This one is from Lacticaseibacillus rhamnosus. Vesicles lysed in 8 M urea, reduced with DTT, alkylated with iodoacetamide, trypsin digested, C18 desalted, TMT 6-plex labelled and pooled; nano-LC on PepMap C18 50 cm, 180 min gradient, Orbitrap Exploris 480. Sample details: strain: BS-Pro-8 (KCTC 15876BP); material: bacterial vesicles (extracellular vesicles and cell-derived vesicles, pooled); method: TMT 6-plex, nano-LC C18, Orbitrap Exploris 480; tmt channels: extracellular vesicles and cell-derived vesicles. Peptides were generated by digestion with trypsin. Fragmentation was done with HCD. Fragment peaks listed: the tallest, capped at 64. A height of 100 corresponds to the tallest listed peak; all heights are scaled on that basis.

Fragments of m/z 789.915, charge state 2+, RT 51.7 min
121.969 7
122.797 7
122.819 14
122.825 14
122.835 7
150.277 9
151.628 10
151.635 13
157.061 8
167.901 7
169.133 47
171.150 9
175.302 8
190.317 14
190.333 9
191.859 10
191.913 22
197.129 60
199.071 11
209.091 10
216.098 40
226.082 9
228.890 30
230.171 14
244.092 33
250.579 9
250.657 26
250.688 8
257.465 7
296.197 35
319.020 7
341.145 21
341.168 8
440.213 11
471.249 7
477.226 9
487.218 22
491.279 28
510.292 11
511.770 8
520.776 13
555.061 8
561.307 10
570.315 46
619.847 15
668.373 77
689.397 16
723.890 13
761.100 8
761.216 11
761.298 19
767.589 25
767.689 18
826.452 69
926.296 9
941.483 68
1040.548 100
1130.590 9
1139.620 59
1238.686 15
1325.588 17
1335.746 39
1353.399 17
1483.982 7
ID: NEPVVVDHNLVTSR
P(correct): 99%
Chemical formula: C67H111N21O23
Calculated mass: 1577.8162 Da
Explained intensity: 62%
Backbone bonds with an ion: 7 of 13
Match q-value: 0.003
Precursor neutral mass: 1577.815 Da
Residues the ladder does not order: N1-E2, N9-R14
Assigned peaks:
121.969 7 n/a
122.797 7 n/a
122.819 14 n/a
122.825 14 n/a
122.835 7 n/a
150.277 9 n/a
151.628 10 n/a
151.635 13 n/a
157.061 8 n/a
167.901 7 n/a
169.133 47 int PV-CO
171.150 9 n/a
175.302 8 n/a
190.317 14 n/a
190.333 9 n/a
191.859 10 n/a
191.913 22 n/a
197.129 60 int PV
199.071 11 n/a
209.091 10 n/a
216.098 40 a2
226.082 9 b2-H2O
228.890 30 n/a
230.171 14 n/a
244.092 33 b2
250.579 9 n/a
250.657 26 n/a
250.688 8 n/a
257.465 7 n/a
296.197 35 int PVV
319.020 7 n/a
341.145 21 b3
341.168 8 n/a
440.213 11 b4
471.249 7 y8++
477.226 9 n/a
487.218 22 n/a
491.279 28 n/a
510.292 11 int PVVVD
511.770 8 y9-H2O++
520.776 13 y9++
555.061 8 n/a
561.307 10 y10-H2O++
570.315 46 y10++
619.847 15 y11++
668.373 77 y12++
689.397 16 y6
723.890 13 y13-H2O++
761.100 8 n/a
761.216 11 n/a
761.298 19 n/a
767.589 25 n/a
767.689 18 n/a
826.452 69 y7
926.296 9 n/a
941.483 68 y8
1040.548 100 y9
1130.590 9 n/a
1139.620 59 y10
1238.686 15 y11
1325.588 17 n/a
1335.746 39 y12
1353.399 17 n/a
1483.982 7 n/a